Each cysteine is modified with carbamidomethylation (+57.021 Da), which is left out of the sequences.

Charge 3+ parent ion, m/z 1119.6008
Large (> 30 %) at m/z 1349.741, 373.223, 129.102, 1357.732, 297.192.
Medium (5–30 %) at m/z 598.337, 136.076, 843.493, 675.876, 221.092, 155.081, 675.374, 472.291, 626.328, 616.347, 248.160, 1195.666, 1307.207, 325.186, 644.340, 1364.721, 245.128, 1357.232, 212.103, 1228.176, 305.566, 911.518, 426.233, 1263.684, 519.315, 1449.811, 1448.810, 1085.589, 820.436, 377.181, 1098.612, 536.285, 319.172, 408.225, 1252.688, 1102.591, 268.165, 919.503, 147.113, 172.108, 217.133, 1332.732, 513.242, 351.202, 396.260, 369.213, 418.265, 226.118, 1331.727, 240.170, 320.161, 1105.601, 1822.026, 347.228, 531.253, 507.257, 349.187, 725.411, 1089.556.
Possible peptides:
  YGVGPGITSASVVANYPFKVPGPPGTPQVTAVTK (99%)
Chemical formula: C155H242N38O45
Calculated mass: 3355.7816 Da
Precursor error: -0.3 ppm
Share of listed intensity explained: 78%
Bond coverage: 17 of 33
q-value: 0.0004
Measured neutral mass: 3355.781 Da
Identified fragments: 129.102: y1-H2O, 136.076: immonium Y, 147.113: y1, 155.081: GP internal, 212.103: GPG internal, 217.133: PF-CO internal, 221.092: b2, 226.118: PQ internal, 245.128: PF internal, 248.160: y2, 268.165: PGI internal, 320.161: b3, 325.186: PQV internal, 347.228: y3, 349.187: a4, 351.202: VPGP internal, 369.213: PGIT internal, 373.223: PFK internal, 377.181: b4, 418.265: y4, 426.233: TPQV internal, 472.291: PFKV internal, 507.257: PGPPGT internal, 513.242: b6-H2O, 519.315: y5, 531.253: b6, 536.285: YPFK internal, 598.337: y12++, 616.347: a7, 626.328: b7-H2O, 644.340: b7, 675.374: y14++, 675.876: y14++ isotope, 843.493: y8, 1089.556: b12, 1098.612: y11, 1195.666: y12, 1252.688: y13, 1331.727: y14-H2O, 1332.732: y14-H2O isotope, 1349.741: y14, 1357.232: y27++, 1357.732: y27++ isotope, 1448.810: y15, 1449.811: y15 isotope

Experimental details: The sample derives from Mus musculus. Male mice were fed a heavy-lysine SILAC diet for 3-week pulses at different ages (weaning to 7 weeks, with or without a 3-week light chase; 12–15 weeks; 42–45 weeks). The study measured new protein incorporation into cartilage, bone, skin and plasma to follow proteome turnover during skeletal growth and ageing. The sample: treatment: pulsed SILAC heavy lysine diet. Peptides were produced with trypsin as the protease. Tandem mass spectra were obtained by HCD.